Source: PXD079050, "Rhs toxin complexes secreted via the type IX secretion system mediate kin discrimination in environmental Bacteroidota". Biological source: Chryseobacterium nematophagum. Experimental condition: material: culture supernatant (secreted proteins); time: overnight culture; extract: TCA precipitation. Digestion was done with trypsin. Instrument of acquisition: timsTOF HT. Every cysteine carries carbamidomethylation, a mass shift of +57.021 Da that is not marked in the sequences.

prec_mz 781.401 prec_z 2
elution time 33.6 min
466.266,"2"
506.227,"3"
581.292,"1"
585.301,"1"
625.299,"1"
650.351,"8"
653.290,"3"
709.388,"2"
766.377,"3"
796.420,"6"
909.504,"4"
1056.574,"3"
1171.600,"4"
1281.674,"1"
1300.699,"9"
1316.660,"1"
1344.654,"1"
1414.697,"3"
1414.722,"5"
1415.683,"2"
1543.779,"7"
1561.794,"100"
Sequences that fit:
#1 FDKDFISKDTFAK | 99%
Monoisotopic mass: 1560.7824 Da
Share of listed intensity explained: 89%
Backbone bonds with an ion: 11 of 12
Protein match: Aminomethyltransferase (gcvT, A0A3M7LE30)
Precursor neutral mass: 1560.787 Da
Residues the ladder does not order: T10-F11
Fragment annotation:
466.266 → y(4)
506.227 → b(4)
581.292 → y(5)
625.299 → a(5)
650.351 → y(11)^2
653.290 → b(5)
709.388 → y(6)
766.377 → b(6)
796.420 → y(7)
909.504 → y(8)
1056.574 → y(9)
1171.600 → y(10)
1281.674 → y(11)-H2O
1316.660 → a(11)
1344.654 → b(11)
1414.722 → y(12)
1415.683 → b(12)
1561.794 → prec